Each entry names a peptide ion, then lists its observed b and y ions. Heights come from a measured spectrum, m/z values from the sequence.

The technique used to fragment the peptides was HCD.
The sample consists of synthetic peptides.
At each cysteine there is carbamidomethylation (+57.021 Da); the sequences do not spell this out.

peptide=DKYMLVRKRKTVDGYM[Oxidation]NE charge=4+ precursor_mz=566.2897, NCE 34
• 148.060|100 [y1]
• 244.129|29 [b2]
• 262.103|12 [y2]
• 407.193|8 [b3]
• 564.319|8 [b14 3+]
• 618.673|52 [b15 3+]
• 651.317|5 [b5]
• 667.685|13 [b16 3+]
• 705.699|3 [b17 3+]
• 710.416|2 [b11 2+]
• 716.375|3 [y17 3+]
• 817.464|4 [b13 2+]
• 845.975|7 [b14 2+]
• 927.506|12 [b15 2+]

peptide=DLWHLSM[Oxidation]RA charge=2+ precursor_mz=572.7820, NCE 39
• 229.118|39 [b2]
• 246.156|16 [y2]
• 297.157|3 [y5 2+]
• 365.687|100 [y6 2+]
• 393.191|9 [y3]
• 415.198|12 [b3]
• 450.208|31 [b7 2+]
• 458.727|18 [y7 2+]
• 480.223|64 [y4]
• 515.269|3 [y8 2+]
• 528.258|2 [b8 2+]
• 552.257|34 [b4]
• 593.308|95 [y5]
• 665.341|10 [b5]
• 730.366|57 [y6]
• 752.373|4 [b6]
• 916.446|9 [y7]

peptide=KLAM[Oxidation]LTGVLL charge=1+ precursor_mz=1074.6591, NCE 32
• 313.223|10 [b3]
• 460.259|14 [b4]
• 573.343|47 [b5]
• 674.391|35 [b6]
• 731.412|31 [b7]
• 830.480|99 [b8]
• 943.565|100 [b9]